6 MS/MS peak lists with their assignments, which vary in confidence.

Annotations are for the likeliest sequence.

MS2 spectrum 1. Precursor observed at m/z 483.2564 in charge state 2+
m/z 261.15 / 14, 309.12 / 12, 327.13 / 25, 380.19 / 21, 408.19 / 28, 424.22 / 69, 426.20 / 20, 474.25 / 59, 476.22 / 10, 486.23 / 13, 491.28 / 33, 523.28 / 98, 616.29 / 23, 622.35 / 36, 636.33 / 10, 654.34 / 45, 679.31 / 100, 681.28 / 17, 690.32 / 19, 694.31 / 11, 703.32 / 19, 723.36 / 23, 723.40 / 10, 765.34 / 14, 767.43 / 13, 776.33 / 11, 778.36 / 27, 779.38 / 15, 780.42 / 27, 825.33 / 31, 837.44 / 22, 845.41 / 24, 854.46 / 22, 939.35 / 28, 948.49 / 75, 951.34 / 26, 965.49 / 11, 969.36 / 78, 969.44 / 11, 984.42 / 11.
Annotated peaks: {"261.15": "y3", "327.13": "b4-NH3", "424.22": "y4", "426.20": "b5-NH3", "474.25": "precursor-H2O++", "523.28": "y5", "622.35": "y6", "723.40": "y7", "780.42": "y8", "837.44": "y9", "965.49": "precursor"}
ID: QGGTVVYGGK
Match confidence: 99%
Runners-up: none in contention
Taxon: Mus musculus

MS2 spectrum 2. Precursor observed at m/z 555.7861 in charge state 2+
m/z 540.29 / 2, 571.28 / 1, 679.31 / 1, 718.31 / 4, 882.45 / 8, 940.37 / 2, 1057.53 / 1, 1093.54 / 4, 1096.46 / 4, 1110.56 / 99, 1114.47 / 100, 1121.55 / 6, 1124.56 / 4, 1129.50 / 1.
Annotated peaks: {"540.29": "y5", "571.28": "b5", "882.45": "y8", "1110.56": "precursor"}
ID: LDGERPGPNR
Match confidence: 60%
Runners-up: anything else 40%

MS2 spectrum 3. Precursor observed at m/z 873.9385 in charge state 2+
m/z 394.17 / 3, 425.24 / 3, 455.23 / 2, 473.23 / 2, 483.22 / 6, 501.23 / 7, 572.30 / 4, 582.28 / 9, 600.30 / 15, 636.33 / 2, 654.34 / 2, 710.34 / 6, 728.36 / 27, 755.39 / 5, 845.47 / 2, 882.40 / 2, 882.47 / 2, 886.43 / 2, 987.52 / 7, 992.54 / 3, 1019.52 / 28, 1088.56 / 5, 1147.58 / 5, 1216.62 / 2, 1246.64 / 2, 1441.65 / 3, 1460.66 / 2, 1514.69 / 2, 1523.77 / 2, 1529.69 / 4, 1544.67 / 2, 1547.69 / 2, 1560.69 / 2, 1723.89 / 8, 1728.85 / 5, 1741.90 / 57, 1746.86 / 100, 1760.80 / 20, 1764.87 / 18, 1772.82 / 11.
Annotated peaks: no assignments
ID: no reliable match

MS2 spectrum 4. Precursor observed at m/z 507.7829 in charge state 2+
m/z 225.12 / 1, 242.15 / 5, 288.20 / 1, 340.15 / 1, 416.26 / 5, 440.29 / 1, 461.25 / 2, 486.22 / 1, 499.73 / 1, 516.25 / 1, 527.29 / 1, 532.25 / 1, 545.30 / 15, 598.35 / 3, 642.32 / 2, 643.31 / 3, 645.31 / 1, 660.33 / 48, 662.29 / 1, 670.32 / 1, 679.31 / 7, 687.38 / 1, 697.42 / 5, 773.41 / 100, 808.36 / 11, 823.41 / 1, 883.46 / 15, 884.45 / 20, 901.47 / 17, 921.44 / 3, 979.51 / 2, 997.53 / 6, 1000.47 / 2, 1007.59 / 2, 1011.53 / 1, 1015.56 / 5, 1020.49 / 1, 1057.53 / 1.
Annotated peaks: {"225.12": "b2-NH3", "242.15": "b2", "288.20": "y2", "416.26": "y3", "486.22": "int QIDE", "527.29": "y4-H2O", "545.30": "y4", "642.32": "y5-H2O", "643.31": "y5-NH3", "660.33": "y5", "773.41": "y6", "823.41": "b7-NH3", "883.46": "y7-H2O", "884.45": "y7-NH3", "901.47": "y7"}
ID: LQIDEQLR
Match confidence: 98%
Runners-up: none in contention

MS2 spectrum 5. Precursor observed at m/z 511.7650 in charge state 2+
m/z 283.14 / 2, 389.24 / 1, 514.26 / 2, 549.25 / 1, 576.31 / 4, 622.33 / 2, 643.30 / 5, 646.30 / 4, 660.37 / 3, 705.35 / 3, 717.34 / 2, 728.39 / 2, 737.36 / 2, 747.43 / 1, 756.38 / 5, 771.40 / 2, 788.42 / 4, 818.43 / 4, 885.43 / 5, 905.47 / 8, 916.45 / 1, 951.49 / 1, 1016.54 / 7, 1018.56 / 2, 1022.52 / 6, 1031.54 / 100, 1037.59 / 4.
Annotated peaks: {"660.37": "y5", "771.40": "y6-NH3", "788.42": "y6", "951.49": "y7", "1022.52": "precursor"}
ID: AYQEDLKR
Match confidence: 80%
Runners-up: anything else 20%

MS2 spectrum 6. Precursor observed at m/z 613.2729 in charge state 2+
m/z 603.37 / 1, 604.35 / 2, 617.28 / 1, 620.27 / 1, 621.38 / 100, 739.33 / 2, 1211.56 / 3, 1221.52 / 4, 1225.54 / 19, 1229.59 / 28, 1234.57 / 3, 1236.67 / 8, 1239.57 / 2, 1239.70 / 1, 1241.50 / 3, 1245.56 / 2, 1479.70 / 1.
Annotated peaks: no assignments
ID: none found

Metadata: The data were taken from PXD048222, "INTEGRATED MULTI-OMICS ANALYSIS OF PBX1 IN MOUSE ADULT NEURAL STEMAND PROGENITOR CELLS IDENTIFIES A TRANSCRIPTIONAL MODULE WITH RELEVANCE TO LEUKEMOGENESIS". The sample originates from Mus musculus. The digesting enzyme was trypsin. Instrument of acquisition: timsTOF Pro 2. The software merged each recognised isotope cluster into one peak at charge 1.